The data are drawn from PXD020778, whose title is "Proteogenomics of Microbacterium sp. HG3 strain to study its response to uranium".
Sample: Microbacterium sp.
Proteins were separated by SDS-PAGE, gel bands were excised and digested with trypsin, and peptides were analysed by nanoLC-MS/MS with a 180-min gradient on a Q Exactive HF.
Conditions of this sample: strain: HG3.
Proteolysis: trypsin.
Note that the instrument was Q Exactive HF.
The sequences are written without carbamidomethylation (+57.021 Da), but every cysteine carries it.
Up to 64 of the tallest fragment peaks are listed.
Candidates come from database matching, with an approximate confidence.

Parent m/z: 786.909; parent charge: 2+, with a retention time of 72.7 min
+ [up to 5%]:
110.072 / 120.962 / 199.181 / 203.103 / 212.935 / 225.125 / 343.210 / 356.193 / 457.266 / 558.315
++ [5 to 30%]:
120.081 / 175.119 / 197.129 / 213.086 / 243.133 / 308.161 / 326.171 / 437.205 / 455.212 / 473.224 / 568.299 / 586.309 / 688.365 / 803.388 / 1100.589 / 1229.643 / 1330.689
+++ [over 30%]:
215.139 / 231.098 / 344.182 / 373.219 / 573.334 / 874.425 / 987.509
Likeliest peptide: EITELIADDSLPTR
Estimated confidence: 99%
Modified residues: none; Elemental formula: C67H113N17O26; Monoisotopic mass: 1571.8043 Da; Explained intensity: 91%; Bond coverage: 10 of 13
Fragment ions:
mz,ion
175.119,y1
373.219,y3
573.334,y5
688.365,y6
803.388,y7
874.425,y8
987.509,y9
1100.589,y10
1229.643,y11
1330.689,y12
243.133,b2
344.182,b3
473.224,b4
586.309,b5
356.193,y3-NH3
225.125,b2-H2O
326.171,b3-H2O
455.212,b4-H2O
568.299,b5-H2O
215.139,a2
558.315,a5
203.103,internal-TE-CO
213.086,internal-TE-H2O
231.098,internal-TE
457.266,internal-ITEL